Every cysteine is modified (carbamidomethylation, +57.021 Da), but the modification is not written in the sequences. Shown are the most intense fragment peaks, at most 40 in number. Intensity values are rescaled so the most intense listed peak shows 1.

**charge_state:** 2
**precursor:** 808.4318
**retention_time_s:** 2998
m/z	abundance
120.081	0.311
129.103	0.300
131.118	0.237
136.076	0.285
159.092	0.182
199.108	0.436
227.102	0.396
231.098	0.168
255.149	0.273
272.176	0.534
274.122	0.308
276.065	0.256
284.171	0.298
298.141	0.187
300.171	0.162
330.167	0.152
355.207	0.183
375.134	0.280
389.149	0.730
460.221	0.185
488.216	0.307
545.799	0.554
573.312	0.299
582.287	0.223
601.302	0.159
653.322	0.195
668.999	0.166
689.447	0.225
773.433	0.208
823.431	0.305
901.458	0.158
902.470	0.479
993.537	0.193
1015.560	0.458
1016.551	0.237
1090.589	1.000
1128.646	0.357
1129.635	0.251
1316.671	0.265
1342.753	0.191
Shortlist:
1) LCDVLIESIAFAHK, probability 0.99
Mods: only the fixed ones
Chemical formula: C73H118N18O21S
Theoretical neutral mass: 1614.8440 Da
Precursor mass error: +3.1 ppm
Cleavages seen: 9 of 13
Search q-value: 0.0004
Identified fragments:
- 120.08: immonium F
- 129.10: y1-18
- 274.12: b2
- 284.17: y2
- 330.17: internal IES
- 355.21: y3
- 375.13: internal CDV
- 389.15: b3
- 460.22: a4
- 488.22: b4
- 573.31: y5
- 601.30: b5
- 773.43: y7
- 902.47: y8
- 1015.56: y9
- 1128.65: y10
- 1342.75: y12

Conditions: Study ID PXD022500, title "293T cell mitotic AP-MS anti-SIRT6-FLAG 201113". Species of origin: Homo sapiens. Conditions of this sample: strain: HEK293T; material: cells; treatment: paclitaxel (mitotic arrest); time: mitosis; medium: DMEM with 10% fetal bovine serum; extract: anti-FLAG immunoprecipitation, in-gel digest. Digestion: trypsin. MS2 spectra: HCD, acquired on Q Exactive HF.